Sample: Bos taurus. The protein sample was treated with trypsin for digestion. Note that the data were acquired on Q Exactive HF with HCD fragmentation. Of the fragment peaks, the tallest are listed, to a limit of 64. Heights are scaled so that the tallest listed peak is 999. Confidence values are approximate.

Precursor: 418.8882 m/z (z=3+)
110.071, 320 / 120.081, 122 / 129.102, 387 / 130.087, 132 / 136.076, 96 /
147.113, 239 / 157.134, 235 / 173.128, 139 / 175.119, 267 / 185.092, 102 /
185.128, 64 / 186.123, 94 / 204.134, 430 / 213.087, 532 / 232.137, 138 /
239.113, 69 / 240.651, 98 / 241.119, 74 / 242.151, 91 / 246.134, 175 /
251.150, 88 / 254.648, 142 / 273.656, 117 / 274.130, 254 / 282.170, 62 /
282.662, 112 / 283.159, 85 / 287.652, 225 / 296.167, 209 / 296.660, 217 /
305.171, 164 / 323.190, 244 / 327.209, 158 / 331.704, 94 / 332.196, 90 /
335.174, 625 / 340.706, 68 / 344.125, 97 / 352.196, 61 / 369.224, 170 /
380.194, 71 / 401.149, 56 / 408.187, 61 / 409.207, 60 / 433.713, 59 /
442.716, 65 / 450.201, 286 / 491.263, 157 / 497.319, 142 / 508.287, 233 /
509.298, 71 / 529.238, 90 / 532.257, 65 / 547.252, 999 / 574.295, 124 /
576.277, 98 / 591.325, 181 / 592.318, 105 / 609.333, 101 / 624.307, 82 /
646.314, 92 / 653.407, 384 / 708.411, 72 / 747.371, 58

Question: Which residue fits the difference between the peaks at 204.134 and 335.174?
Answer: The gap equals 131.040 and corresponds to methionine (M), which has a residue mass of 131.040.

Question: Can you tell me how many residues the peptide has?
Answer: 11 residues in total.

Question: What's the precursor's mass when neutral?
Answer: It is 1253.643 Da, since (m/z − 1.00728) × 3 gives that value.

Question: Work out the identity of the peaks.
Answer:
110.071,imm. H
129.102,y1-H2O
130.087,y1-NH3
147.113,y1
185.092,internal PD-CO
186.123,y2-H2O
204.134,y2
213.087,internal PD
239.113,internal HT
241.119,b2-NH3
246.134,b4-NH3 2+
251.150,internal IH
254.648,b4 2+
274.130,y5 2+
296.167,b5-H2O 2+
296.660,b5-NH3 2+
305.171,b5 2+
335.174,y3
344.125,internal PDM
352.196,internal IHT
380.194,internal EIH
401.149,internal PDMG
433.713,y8-H2O 2+
442.716,y8 2+
450.201,y4
491.263,b4-NH3
508.287,b4
529.238,y5-H2O
547.252,y5
591.325,b5-H2O
609.333,b5
708.411,b6
747.371,y7

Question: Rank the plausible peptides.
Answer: {"KEIHTVPDMGK": "near certain, 99%"}
Likely also present: AIGVKPPR (2+), giving y1 175.119, b2 185.128, b3 242.151, y3 369.224, y4 497.319, y6 653.407